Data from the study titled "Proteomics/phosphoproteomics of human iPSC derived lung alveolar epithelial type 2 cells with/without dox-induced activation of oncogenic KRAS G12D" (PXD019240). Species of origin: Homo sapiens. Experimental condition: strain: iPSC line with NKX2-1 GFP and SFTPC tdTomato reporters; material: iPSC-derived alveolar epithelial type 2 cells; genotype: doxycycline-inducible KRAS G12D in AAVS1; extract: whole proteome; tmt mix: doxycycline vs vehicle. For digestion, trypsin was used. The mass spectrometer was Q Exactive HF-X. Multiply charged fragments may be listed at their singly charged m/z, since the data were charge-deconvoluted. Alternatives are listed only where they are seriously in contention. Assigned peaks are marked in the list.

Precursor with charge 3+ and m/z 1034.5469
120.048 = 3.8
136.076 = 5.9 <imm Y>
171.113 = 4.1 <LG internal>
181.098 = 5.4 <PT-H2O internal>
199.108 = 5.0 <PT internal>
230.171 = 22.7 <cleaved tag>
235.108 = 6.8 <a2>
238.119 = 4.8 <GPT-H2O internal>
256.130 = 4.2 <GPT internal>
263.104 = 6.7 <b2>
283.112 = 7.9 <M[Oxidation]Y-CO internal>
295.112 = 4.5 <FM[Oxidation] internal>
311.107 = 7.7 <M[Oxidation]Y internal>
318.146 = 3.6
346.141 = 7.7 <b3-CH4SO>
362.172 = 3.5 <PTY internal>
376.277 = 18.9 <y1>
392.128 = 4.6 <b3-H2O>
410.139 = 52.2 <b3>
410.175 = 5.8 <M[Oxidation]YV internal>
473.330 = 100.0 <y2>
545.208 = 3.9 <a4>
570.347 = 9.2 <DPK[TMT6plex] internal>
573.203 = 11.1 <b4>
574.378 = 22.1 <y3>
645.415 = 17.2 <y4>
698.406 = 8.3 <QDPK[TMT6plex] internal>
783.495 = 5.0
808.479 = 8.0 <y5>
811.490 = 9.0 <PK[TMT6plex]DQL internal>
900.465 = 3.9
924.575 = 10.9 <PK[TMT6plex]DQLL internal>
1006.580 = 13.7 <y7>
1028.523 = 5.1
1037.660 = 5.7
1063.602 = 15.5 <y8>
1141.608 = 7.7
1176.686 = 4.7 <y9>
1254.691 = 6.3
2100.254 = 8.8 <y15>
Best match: DFM[Oxidation]YVSQDPK[TMT6plex]DQLLLGPTYATPK[TMT6plex]
Chance of being right: 0.99
Alternative assignments: none
Mods: oxidation on M3, a TMT 6/10/11-plex tag on K10 and a TMT 6/10/11-plex tag on K23 | Chemical formula: C136[13C]8H223N29[15N]2O42S | Share of listed intensity explained: 91% | Backbone bonds with an ion: 12 of 22 | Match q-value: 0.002 | Source protein: Trifunctional enzyme subunit beta, mitochondrial (HADHB, P55084) | Residues: 339-361 | Organism: Homo sapiens